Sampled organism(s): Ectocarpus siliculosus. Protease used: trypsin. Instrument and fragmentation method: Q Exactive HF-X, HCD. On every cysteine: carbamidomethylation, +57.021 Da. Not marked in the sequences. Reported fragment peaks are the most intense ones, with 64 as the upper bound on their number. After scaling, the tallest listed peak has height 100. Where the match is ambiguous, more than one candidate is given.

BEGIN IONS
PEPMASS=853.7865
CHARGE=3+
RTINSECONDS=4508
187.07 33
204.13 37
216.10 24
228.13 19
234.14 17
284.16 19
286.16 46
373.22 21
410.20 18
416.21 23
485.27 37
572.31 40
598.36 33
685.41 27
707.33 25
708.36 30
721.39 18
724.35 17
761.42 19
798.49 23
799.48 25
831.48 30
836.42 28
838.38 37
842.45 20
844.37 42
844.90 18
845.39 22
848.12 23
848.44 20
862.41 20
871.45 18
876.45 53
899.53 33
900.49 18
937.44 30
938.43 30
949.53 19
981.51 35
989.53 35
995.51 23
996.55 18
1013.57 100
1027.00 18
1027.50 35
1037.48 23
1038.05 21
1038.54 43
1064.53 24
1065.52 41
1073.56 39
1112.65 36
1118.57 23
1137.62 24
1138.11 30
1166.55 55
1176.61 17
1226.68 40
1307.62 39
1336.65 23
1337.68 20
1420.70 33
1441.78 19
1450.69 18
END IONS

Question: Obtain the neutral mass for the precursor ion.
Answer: Subtract 1.00728 from the m/z and multiply the result by 3: 2558.338 Da.

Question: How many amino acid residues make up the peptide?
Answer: 23 amino acid residues.

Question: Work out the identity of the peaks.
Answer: y2+ at 204.13; y4+ at 416.21; y5+ at 572.31; y6+ at 685.41; y7+ at 798.49; y8+ at 899.53; y9+ at 1013.57; y10+ at 1112.65; y11+ at 1226.68; y13+ at 1441.78; y13++ at 721.39; y15++ at 842.45; y17++ at 981.51; y18++ at 1038.05; y19++ at 1073.56; y20++ at 1137.62; b2+ at 187.07; b5+ at 485.27; b6+ at 598.36; b7+ at 761.42; b8+ at 876.45; b9+ at 989.53; b10+ at 1118.57; b13++ at 724.35; y9-NH3+ at 996.55; p-NH3+++ at 848.12; internal SQ at 216.10

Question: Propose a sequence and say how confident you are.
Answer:
1) DAVKALYDIESQNVNTLIRPDGK	secure, 99%
Probably co-isolated: AAINGLTQVMSAEWSK, 2+, precursor 853.43. Ions: y2+ at 234.14; y6+ at 707.33; y7+ at 838.38; y8+ at 937.44; y10+ at 1166.55; y12+ at 1336.65; y13+ at 1450.69